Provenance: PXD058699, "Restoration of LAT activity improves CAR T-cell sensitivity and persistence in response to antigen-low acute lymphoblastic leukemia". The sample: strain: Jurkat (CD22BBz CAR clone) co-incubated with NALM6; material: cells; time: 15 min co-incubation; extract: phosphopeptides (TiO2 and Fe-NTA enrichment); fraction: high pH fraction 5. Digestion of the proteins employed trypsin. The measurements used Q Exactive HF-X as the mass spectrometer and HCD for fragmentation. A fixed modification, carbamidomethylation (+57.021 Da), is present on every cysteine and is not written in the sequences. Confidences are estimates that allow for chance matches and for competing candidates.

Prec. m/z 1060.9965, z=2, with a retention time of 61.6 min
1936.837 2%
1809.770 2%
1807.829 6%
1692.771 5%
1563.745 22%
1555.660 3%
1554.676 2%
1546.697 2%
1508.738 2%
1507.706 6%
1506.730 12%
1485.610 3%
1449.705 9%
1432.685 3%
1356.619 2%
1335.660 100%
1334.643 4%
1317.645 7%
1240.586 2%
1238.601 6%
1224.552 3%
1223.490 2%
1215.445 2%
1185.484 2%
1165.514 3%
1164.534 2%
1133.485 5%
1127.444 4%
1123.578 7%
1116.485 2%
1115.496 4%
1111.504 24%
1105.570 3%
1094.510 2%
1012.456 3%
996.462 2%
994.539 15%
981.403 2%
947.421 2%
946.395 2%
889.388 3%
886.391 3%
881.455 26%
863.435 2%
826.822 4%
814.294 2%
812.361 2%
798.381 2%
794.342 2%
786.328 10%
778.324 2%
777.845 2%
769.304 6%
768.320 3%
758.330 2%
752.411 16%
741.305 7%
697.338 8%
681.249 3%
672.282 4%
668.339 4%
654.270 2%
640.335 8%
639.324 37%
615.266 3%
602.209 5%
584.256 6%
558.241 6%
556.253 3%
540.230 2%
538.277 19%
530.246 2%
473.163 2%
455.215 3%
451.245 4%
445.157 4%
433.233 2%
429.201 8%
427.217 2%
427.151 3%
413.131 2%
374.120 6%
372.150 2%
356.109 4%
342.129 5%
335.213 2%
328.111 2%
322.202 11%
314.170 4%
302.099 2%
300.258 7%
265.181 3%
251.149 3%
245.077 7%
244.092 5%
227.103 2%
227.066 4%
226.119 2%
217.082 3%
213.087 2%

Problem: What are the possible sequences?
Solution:
#1 AIEDEGGNPDEIEITSEGNK[Label:2H(4)] (0.99)

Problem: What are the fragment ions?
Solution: 213.09 = int PD, 217.08 = int SE, 227.07 = int ED-H2O, 244.09 = int EGG, 245.08 = int ED, 265.18 = y2, 302.10 = int DEG, 314.17 = b3, 322.20 = y3, 342.13 = int PDE, 356.11 = int EDE-H2O, 374.12 = int EDE, 429.20 = b4, 433.23 = y4-H2O, 451.25 = y4, 455.22 = int PDEI, 530.25 = a5, 538.28 = y5, 540.23 = b5-H2O, 558.24 = b5, 584.26 = int PDEIE, 615.27 = b6, 639.32 = y6, 654.27 = b7-H2O, 668.34 = y12 2+, 672.28 = b7, 697.34 = int PDEIEI, 752.41 = y7, 758.33 = a8, 768.32 = b8-H2O, 769.30 = b8-NH3, 786.33 = b8, 863.44 = y8-H2O, 881.46 = y8, 994.54 = y9, 1105.57 = y10-H2O, 1123.58 = y10, 1127.44 = b11, 1238.60 = y11, 1317.65 = y12-H2O, 1335.66 = y12, 1432.69 = y13-NH3, 1449.71 = y13, 1506.73 = y14, 1563.75 = y15, 1692.77 = y16, 1807.83 = y17, 1936.84 = y18

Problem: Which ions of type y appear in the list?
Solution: y2, y3, y4, y5, y6, y7, y8, y9, y10, y11, y12, y13, y14, y15, y16, y17 and y18.